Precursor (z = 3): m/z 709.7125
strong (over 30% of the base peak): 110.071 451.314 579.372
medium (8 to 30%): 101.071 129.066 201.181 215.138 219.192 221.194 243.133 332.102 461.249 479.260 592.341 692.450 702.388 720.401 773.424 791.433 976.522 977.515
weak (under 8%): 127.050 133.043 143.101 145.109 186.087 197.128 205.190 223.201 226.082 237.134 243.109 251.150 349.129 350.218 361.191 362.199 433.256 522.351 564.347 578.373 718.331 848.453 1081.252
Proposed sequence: EIVHIQAGQC[Carbamidomethyl]GNQIGAK[iTRAQ8plex] (50%); EIVHLQAGQC[Carbamidomethyl]GNQIGAK[iTRAQ8plex] (50%)
Identified fragments for the first candidate:
101.071 → Q immonium
110.071 → H immonium
129.066 → int. AG
133.043 → C(cam) immonium
186.087 → int. GQ
215.138 → a2
237.134 → int. VH
243.109 → int. NQ
243.133 → b2
251.150 → int. HI
332.102 → int. C[Carbamidomethyl]GN
350.218 → int. IVH
451.314 → y1
461.249 → b4-H2O
479.260 → b4
522.351 → y2
564.347 → a5
579.372 → y3
592.341 → b5
692.450 → y4
702.388 → b6-H2O
718.331 → b13++
720.401 → b6
773.424 → b7-H2O
791.433 → b7
848.453 → b8
976.522 → b9

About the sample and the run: Digestion protease: trypsin. Measurements were performed with Q Exactive as the instrument.